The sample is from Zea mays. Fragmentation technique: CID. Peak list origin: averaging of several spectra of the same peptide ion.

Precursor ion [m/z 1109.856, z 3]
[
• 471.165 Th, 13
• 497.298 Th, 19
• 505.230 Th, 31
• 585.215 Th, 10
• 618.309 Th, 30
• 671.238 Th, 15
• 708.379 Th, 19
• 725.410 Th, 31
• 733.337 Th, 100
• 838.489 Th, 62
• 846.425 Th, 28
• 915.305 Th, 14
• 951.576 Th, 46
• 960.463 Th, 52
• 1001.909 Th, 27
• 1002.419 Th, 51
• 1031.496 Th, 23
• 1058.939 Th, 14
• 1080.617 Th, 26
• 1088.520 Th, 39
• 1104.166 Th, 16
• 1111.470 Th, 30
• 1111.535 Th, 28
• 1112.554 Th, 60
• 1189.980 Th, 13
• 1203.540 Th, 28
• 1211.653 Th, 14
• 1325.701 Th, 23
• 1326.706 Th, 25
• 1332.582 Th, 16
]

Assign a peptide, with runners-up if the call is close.
LVGNIVEILEMNPEDEAEEDGANIDLDSQR
How sure: confident, 99%

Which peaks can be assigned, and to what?
y4 (505.230), y5 (618.309), y6 (733.337), y7 (846.425), y8 (960.463), y9 (1031.496), y10 (1088.520), y11 (1203.540), y12 (1332.582), y18++ (1001.909), y19++ (1058.939), b5 (497.298), b7 (725.410), b8 (838.489), b9 (951.576), b10 (1080.617), b11 (1211.653), b12 (1325.701), b7-NH3 (708.379), p-NH3+++ (1104.166), internal PEDE (471.165), internal PEDEAE (671.238), y18++ iso1 (1002.419), b12 iso1 (1326.706)